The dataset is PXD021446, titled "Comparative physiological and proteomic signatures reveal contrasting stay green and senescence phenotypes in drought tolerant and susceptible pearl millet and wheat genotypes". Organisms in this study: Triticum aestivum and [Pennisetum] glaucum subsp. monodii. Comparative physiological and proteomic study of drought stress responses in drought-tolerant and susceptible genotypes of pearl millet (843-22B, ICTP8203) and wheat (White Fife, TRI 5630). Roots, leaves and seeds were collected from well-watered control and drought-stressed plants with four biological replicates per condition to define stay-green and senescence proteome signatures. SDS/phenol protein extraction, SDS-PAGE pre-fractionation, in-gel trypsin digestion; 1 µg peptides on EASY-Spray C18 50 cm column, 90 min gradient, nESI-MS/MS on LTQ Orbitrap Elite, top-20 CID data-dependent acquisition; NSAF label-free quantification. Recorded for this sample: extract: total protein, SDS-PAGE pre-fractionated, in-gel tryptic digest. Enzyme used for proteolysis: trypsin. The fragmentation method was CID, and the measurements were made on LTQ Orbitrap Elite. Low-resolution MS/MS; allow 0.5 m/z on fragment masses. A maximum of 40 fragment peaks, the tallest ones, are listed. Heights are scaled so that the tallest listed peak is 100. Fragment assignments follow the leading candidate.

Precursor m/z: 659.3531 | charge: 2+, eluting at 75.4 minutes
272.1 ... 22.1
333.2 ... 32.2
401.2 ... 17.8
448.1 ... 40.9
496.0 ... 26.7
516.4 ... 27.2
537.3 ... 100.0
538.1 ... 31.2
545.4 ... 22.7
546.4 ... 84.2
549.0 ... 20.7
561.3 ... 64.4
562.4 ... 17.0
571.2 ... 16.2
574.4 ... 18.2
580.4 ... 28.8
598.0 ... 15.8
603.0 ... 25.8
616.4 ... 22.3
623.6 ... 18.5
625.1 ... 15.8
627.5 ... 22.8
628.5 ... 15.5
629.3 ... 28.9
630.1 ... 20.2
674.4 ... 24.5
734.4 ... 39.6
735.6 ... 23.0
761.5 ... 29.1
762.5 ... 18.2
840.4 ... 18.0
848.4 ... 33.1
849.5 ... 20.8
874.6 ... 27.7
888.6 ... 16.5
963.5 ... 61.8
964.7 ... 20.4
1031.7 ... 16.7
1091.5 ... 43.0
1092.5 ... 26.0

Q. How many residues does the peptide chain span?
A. 12 residues long.

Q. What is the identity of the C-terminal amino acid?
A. Arginine, R.

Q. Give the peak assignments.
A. 333.2: y3 +GTR, 448.1: y4 +D, 561.3: y5 +L, 674.4: y6 +I, 761.5: y7 +S, 848.4: y8 +S, 963.5: y9 +D, 1091.5: y10 +Q, 546.4: y10++, 603.0: y11++ +L, 562.4: y5 13C, 762.5: y7 13C, 849.5: y8 13C, 964.7: y9 13C, 1092.5: y10 13C

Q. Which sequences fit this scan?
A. LLQDSSILDGTR (99%)